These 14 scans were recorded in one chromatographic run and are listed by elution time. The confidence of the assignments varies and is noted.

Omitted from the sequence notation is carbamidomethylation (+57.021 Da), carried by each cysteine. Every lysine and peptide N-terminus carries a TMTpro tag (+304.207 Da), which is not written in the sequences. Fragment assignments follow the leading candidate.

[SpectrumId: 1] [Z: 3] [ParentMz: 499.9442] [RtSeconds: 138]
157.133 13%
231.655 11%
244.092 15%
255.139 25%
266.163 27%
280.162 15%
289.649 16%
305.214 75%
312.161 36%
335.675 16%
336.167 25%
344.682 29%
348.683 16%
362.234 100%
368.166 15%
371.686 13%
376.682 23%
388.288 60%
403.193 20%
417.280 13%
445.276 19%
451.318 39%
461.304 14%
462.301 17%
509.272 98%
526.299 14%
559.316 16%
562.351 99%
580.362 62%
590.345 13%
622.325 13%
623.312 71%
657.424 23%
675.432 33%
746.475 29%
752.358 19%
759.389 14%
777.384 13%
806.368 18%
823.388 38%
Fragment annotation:
mz,ion
451.318,y1+
562.351,y2+
675.432,y3+
746.475,y4+
362.234,b1+
509.272,b2+
623.312,b3+
752.358,b4+
823.388,b5+
657.424,y3-H2O+
559.316,b3-CH4SO+
759.389,b5-CH4SO+
806.368,b5-NH3+
244.092,int. NE
305.214,tag ion
Suggested sequence: GM[Oxidation]NEALE[Dehydrated]K
ID confidence: weak, 60%
Could also be: other (weak, 40%)

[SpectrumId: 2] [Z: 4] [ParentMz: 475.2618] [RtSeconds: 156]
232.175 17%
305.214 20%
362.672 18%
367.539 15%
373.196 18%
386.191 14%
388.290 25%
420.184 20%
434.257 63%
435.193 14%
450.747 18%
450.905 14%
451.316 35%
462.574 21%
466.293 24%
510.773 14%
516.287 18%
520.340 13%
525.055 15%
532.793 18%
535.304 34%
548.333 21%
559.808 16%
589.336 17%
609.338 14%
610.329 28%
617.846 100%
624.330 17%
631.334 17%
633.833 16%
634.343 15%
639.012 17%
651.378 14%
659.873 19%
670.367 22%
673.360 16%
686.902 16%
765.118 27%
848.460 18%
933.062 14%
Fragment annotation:
mz,ion
451.316,y1+
520.340,y2+
651.378,y3+
532.793,y6++
589.336,y7++
617.846,y8++
434.257,b1+
535.304,b2+
559.808,b7++
624.330,b8++
609.338,y8-NH3++
673.360,y9-H2O++
305.214,tag ion
Suggested sequence: ETEGLRQEMS[Dehydrated]K
ID confidence: strong, 90%
Modifications: dehydration on S10 | Bonds covered: 9 of 10 | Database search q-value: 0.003 | Stretches of unproven order: R6-Q7

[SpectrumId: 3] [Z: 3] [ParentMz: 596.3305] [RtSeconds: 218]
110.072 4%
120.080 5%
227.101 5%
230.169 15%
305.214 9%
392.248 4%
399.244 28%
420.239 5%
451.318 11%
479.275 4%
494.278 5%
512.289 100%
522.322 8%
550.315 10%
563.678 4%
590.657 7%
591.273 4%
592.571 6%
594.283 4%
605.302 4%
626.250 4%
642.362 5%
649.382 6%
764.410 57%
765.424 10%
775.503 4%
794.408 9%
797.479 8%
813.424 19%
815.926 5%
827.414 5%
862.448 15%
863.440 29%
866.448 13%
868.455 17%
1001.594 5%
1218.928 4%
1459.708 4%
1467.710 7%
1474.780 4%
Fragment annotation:
mz,ion
451.318,y1+
775.503,y4+
512.289,y6++
392.248,b1+
479.275,b2+
550.315,b3+
649.382,b4+
764.410,b5+
522.322,a3+
590.657,precursor-NH3+++
305.214,tag ion
Suggested sequence: SSAVDPEPQVK with a sodium ion in place of a proton (+21.982 Da) (unlocalised)
ID confidence: strong, 90%

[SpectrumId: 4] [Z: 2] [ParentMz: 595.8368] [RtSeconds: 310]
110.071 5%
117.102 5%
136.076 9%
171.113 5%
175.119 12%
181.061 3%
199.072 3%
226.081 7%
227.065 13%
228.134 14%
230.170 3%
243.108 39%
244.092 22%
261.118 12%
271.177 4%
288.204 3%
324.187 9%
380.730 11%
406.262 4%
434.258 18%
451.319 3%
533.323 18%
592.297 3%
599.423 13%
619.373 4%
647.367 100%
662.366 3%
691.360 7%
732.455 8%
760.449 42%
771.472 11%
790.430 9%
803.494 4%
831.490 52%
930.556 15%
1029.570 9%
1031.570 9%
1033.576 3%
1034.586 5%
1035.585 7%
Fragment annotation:
mz,ion
261.118,y2+
434.258,b1+
533.323,b2+
647.367,b3+
760.449,b4+
831.490,b5+
930.556,b6+
243.108,y2-H2O+
244.092,y2-NH3+
406.262,a1+
619.373,a3+
732.455,a4+
803.494,a5+
171.113,int. AV
228.134,int. NL
Suggested sequence: EVNLAVQN
ID confidence: very strong, 99%
Modifications: only the fixed ones | Bonds covered: 6 of 7 | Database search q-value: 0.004 | Stretches of unproven order: Q7-N8

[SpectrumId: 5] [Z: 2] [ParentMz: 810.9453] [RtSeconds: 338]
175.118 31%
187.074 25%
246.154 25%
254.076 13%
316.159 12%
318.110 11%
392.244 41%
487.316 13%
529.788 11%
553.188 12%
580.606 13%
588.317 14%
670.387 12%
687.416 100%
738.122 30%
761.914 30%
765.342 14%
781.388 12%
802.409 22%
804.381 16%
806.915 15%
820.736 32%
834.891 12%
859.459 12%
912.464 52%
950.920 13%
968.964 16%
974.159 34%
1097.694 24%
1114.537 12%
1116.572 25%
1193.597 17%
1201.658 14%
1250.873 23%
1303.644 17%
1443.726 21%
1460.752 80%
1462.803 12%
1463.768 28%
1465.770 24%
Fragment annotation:
mz,ion
175.118,y1+
246.154,y2+
687.416,y6+
859.459,y8+
1116.572,y10+
392.244,b1+
316.159,y3-NH3+
670.387,y6-NH3+
487.316,b2-H2O+
Suggested sequence: SLQEGDQLLSAR
ID confidence: very strong, 99%
Modifications: only the fixed ones | Bonds covered: 6 of 11 | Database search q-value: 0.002 | Stretches of unproven order: Q3-E4, G5-D6, Q7-S10

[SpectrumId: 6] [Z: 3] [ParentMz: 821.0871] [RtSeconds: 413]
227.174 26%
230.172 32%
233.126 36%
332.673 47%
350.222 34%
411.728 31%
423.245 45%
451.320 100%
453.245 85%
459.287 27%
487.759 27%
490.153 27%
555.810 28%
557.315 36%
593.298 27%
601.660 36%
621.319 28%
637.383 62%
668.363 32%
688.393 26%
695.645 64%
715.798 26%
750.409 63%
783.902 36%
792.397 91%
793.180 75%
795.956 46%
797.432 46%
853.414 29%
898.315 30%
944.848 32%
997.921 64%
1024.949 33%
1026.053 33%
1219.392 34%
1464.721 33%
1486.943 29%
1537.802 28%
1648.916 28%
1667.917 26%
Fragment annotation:
mz,ion
451.320,y1+
593.298,b2+
792.397,b4+
Suggested sequence: CQAQLLVYENEDDQK
ID confidence: weak, 55%
Could also be: other (weak, 45%)

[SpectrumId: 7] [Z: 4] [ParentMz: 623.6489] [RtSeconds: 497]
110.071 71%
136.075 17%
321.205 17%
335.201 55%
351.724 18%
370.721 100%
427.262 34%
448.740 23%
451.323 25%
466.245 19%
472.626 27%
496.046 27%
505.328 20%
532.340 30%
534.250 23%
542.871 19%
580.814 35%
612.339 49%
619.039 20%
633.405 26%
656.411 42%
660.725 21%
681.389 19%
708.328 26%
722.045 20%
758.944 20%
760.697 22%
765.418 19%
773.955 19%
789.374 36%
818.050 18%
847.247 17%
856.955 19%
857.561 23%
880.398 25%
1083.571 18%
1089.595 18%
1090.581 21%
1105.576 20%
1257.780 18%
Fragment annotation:
mz,ion
451.323,y1+
656.411,y6++
532.340,b2+
335.201,b3++
370.721,b4++
427.262,b5++
110.071,imm. H
Suggested sequence: NLHALILVNNKISK at M+2
ID confidence: moderate, 70%
Could also be: other (very weak, 30%)

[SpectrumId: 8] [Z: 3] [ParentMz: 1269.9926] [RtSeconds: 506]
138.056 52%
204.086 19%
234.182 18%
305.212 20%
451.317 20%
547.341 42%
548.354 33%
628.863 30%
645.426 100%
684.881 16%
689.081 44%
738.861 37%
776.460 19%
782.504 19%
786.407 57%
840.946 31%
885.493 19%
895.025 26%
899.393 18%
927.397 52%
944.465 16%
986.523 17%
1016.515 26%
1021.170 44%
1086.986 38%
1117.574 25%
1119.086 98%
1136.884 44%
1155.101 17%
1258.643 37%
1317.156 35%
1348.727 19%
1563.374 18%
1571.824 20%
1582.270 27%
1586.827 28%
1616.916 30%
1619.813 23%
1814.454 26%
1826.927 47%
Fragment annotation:
mz,ion
451.317,y1+
645.426,y3+
1571.824,y11+
786.407,y11++
547.341,b2+
1016.515,b7+
1258.643,b9+
1317.156,b19++
885.493,b11-H2O++
305.212,tag ion
Suggested sequence: LEAPDADELPKGEFDPGQDTYQHPPK at M+1
ID confidence: strong, 90%
Modifications: only the fixed ones | Bonds covered: 7 of 25 | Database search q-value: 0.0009 | Stretches of unproven order: L1-E2, A3-D7, E8-L9, P10-D15, P16-D19, T20-H23

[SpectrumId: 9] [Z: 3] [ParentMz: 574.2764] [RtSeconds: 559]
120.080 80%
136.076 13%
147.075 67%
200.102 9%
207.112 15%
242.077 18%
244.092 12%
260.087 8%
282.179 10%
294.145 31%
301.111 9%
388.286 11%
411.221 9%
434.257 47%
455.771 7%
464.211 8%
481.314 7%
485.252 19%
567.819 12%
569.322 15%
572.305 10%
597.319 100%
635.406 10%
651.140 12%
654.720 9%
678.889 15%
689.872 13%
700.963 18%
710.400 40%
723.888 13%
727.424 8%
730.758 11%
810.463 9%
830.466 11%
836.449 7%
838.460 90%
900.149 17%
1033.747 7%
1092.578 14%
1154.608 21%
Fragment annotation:
mz,ion
147.075,y1+
294.145,y2+
434.257,b1+
597.319,b2+
710.400,b3+
838.460,b4+
569.322,a2+
810.463,a4+
200.102,int. AQ
242.077,int. N[Deamidated]GS-H2O
244.092,int. QN[Deamidated]
260.087,int. N[Deamidated]GS
301.111,int. QN[Deamidated]G
120.080,imm. F
136.076,imm. Y
Suggested sequence: EYLQMAQN[Deamidated]GSFQ
ID confidence: strong, 85%
Could also be: other (very weak, 15%)
Modifications: deamidation on N8 | Bonds covered: 6 of 11 | Stretches of unproven order: M5-S10

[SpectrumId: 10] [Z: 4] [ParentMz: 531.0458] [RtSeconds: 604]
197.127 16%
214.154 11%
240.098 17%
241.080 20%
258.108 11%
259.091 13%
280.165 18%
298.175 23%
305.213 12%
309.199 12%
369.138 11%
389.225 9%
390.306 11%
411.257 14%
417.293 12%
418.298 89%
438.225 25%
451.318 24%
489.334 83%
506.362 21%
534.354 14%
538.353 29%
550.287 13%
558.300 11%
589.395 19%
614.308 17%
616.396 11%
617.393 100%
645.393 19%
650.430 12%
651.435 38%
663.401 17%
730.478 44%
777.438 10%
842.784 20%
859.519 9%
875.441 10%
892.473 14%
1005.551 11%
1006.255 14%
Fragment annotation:
mz,ion
451.318,y1+
534.354,y2+
663.401,y3+
777.438,y4+
389.225,y4++
892.473,y5+
1005.551,y6+
418.298,b1+
489.334,b2+
617.393,b3+
730.478,b4+
859.519,b5+
645.393,y3-H2O+
875.441,y5-NH3+
438.225,y5-NH3++
558.300,y7-H2O++
390.306,a1+
589.395,a3+
240.098,int. EQ-H2O
241.080,int. EE-H2O
258.108,int. EQ
259.091,int. EE
305.213,tag ion
Suggested sequence: IAQLEEQLDNET[Dehydrated]K
ID confidence: strong, 90%
Modifications: dehydration on T12 | Bonds covered: 11 of 12 | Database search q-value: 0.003 | Stretches of unproven order: E6-Q7

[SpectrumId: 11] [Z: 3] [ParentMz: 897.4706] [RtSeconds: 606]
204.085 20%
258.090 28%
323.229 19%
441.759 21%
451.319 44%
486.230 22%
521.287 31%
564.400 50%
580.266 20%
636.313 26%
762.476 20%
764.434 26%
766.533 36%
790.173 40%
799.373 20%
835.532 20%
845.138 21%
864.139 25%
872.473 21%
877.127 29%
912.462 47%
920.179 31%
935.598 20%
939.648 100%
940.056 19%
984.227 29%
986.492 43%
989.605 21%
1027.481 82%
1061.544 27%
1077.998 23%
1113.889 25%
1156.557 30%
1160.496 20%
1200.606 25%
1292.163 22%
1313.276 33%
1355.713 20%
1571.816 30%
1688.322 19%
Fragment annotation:
mz,ion
451.319,y1+
564.400,y2+
835.532,y4+
521.287,b2+
636.313,b3+
799.373,b4+
912.462,b5+
1027.481,b6+
Suggested sequence: TDDYLDQPCLETVN[Deamidated]RIK at M+1
ID confidence: moderate, 80%
Could also be: other (very weak, 20%)

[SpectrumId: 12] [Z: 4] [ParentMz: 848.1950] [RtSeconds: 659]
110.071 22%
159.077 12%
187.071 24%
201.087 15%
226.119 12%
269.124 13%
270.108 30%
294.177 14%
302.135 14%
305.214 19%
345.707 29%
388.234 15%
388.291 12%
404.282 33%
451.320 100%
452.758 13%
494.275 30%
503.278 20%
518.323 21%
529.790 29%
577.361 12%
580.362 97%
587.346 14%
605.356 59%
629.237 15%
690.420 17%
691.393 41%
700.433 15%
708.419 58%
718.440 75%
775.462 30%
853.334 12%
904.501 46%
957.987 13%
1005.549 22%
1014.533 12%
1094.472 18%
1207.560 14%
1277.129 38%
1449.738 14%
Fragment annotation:
mz,ion
451.320,y1+
580.362,y2+
708.419,y3+
1449.738,y10+
404.282,b1+
518.323,b2+
605.356,b3+
718.440,b4+
775.462,b5+
904.501,b6+
1005.549,b7+
691.393,y3-NH3+
345.707,y3-H2O++
587.346,b3-H2O+
700.433,b4-H2O+
577.361,a3+
159.077,int. SA
187.071,int. GE
201.087,int. AE
302.135,int. ETA
629.237,int. PESAED
110.071,imm. H
305.214,tag ion
Suggested sequence: VNSLGETAERLIQ[Deamidated]SHPESAEDLQEK
ID confidence: moderate, 70%
Could also be: VNSLGETAERLIQSHPESAEDLQEK at M+1 (very weak, 20%)

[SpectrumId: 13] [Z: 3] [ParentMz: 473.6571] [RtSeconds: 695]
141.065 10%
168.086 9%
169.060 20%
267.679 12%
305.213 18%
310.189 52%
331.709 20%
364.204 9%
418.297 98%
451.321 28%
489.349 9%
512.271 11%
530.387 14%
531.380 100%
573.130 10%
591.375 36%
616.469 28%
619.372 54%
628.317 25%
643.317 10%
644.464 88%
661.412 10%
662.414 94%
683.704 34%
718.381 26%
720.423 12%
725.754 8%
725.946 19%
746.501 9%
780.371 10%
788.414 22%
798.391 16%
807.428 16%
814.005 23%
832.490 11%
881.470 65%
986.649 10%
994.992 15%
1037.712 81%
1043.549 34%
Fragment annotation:
mz,ion
451.321,y1+
591.375,y3+
662.414,y4+
331.709,y4++
418.297,b1+
531.380,b2+
644.464,b3+
616.469,a3+
141.065,int. T[Dehydrated]G
305.213,tag ion
Suggested sequence: LLLIAT[Dehydrated]GK
ID confidence: strong, 90%
Modifications: dehydration on T6 | Bonds covered: 6 of 7 | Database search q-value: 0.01 | Stretches of unproven order: T6-G7

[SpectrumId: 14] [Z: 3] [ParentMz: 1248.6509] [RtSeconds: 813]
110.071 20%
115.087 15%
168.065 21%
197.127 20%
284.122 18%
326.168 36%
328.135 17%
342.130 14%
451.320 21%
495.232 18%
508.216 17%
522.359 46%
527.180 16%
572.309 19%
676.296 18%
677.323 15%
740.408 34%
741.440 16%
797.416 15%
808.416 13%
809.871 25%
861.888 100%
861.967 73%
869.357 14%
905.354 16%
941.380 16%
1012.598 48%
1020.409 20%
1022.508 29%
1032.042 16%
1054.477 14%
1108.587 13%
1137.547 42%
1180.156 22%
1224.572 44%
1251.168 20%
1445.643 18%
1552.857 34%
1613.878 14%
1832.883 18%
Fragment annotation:
mz,ion
451.320,y1+
522.359,y2+
1012.598,y6+
1552.857,y11+
1022.508,b6+
1137.547,b7+
1224.572,b8+
1251.168,y20-NH3++
284.122,int. PAD
342.130,int. PED
Suggested sequence: FETNPEDSPADQTLIVQSQPVEVIYDAK at M+2
ID confidence: strong, 90%
Modifications: only the fixed ones | Bonds covered: 7 of 27 | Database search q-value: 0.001 | Stretches of unproven order: F1-E6, P9-Q17, S18-E22, V23-D26

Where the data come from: Organism(s): Homo sapiens. Experimental condition: run type: fraction series; material: spinal cord tissue; extract: high-pH reversed-phase peptide fraction; fraction: 60. Proteins were subjected to digestion with trypsin. Fragmentation: HCD; instrument: Orbitrap Astral.